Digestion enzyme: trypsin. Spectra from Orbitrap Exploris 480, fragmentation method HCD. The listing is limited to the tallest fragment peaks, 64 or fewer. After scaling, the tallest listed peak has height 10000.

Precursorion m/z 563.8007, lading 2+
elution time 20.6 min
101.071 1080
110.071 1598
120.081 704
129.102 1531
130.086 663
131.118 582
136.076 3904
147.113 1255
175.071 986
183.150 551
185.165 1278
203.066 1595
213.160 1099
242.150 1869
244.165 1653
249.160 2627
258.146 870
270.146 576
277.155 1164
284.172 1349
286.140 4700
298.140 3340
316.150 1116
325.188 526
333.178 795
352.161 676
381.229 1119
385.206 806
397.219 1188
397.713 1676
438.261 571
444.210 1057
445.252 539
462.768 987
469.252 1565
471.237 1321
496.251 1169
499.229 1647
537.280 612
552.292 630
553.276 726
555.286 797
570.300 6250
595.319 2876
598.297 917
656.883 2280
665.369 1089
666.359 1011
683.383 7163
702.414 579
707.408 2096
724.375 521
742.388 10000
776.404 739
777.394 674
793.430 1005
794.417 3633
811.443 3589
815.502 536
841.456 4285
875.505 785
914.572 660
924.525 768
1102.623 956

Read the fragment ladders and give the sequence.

Neutral mass 1125.587 Da (precursor m/z 563.8007, 2+).

Stepping through the y ions from the C-terminus, beginning from water plus a proton (19.018):
y1 147.113: +128.095 = K
y2 244.165: +97.052 = P
y3 381.229: +137.064 = H
y4 496.251: +115.022 = D
y5 595.319: +99.068 = V
y6 742.388: +147.069 = F
y7 841.456: +99.068 = V
From the final y ion to the whole peptide (MH+): 285.14 = possibly E + R, or V + W (order not shown)

b series (read from the N-terminus; start 1.007, a proton):
b? 286.140: +285.133 = possibly E + R, or V + W (order not shown)
b? 385.206: +99.066 = V

Partial sequence: <gap 285.133>VFVDHPK.

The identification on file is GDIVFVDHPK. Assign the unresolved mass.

- GDI: calculated 285.132, observed 285.133
Peptide mass: 1125.582 Da (calculated).

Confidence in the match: 0.99
Marked peaks:
| m/z | ion |
|---|---|
| 110.071 | imm H |
| 120.081 | imm F |
| 129.102 | y1-18 |
| 130.086 | y1-17 |
| 147.113 | y1 |
| 244.165 | y2 |
| 258.146 | a3 |
| 286.140 | b3 |
| 352.161 | internal-VDH |
| 381.229 | y3 |
| 385.206 | b4 |
| 496.251 | y4 |
| 499.229 | internal-FVDH |
| 555.286 | prec-17^2+ |
| 595.319 | y5 |
| 724.375 | y6-18 |
| 742.388 | y6 |
| 841.456 | y7 |